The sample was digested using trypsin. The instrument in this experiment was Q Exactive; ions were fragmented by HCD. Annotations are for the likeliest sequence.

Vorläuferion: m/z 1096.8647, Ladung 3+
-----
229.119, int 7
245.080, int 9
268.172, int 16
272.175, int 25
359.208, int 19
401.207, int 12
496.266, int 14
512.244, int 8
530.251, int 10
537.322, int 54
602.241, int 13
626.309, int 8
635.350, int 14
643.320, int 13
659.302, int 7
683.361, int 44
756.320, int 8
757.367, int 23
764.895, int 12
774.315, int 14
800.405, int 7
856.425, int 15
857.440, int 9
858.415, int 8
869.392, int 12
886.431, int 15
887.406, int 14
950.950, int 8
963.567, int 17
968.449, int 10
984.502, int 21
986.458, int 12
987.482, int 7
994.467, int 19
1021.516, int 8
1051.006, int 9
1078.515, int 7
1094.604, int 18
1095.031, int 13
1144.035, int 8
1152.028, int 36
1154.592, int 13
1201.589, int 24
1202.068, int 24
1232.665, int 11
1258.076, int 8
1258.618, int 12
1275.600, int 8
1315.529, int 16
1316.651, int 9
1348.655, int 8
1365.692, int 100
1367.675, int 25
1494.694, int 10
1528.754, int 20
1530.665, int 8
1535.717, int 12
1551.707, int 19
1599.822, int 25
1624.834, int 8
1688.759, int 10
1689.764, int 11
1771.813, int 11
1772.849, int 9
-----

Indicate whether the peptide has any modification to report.
No, none.

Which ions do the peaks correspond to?
229.119: internal LD, 272.175: y2, 359.208: y3, 401.207: b4, 496.266: y4, 512.244: b5-H2O, 530.251: b5, 626.309: y5-NH3, 643.320: y5, 683.361: y12++, 756.320: b7-H2O, 757.367: y6, 764.895: y13++, 774.315: b7, 800.405: y14++, 869.392: b8-H2O, 886.431: y16++, 887.406: b8, 950.950: y17++, 968.449: b9-H2O, 984.502: y8, 986.458: b9, 994.467: y18++, 1051.006: y19++, 1152.028: y21++, 1154.592: y10, 1201.589: y22++, 1348.655: y12-NH3, 1365.692: y12, 1528.754: y13, 1599.822: y14, 1689.764: b16

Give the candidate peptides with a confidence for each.
1. ATLDEEDLVDSLSEGDAYPNGLQVNFHSPR (high)

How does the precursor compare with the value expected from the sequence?
The theoretical m/z is 1096.8479, which gives an error of +15.3 ppm.

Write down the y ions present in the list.
y2, y3, y4, y5, y6, y8, y10, y12, y13, y14, y16, y17, y18, y19, y21 and y22.

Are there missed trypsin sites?
None were missed.